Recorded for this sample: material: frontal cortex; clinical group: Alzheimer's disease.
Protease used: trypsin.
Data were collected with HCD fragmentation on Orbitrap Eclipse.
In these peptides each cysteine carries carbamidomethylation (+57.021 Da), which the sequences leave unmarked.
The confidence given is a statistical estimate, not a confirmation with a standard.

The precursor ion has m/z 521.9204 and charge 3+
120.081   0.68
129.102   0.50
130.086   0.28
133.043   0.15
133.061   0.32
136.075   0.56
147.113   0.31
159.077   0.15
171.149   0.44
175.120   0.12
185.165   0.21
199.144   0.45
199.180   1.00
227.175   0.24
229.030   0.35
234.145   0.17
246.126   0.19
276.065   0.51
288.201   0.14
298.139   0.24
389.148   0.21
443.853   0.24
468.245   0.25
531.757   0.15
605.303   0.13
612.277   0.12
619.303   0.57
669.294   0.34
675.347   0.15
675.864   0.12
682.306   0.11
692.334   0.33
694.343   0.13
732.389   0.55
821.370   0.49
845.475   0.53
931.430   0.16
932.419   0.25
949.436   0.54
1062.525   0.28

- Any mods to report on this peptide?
  No modifications to list.

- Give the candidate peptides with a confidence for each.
  LLDCLQESHSFSK
P(correct): 0.99
Lower-ranked matches: none found

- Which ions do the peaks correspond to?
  {"a2": 199.180, "imm F": 120.081, "y8": 949.436, "internal DC": 276.065, "y1-H2O": 129.102, "y7": 821.370, "y11²⁺": 669.294, "y6": 692.334, "y1": 147.113, "y9": 1062.525, "y1-NH3": 130.086, "y4": 468.245, "y8-NH3": 932.419, "b2": 227.175, "internal LDC": 389.148, "y2": 234.145, "y8-H2O": 931.430, "imm C(cam)": 133.043, "y9²⁺": 531.757, "y5": 605.303}

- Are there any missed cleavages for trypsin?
  Missed sites: 0.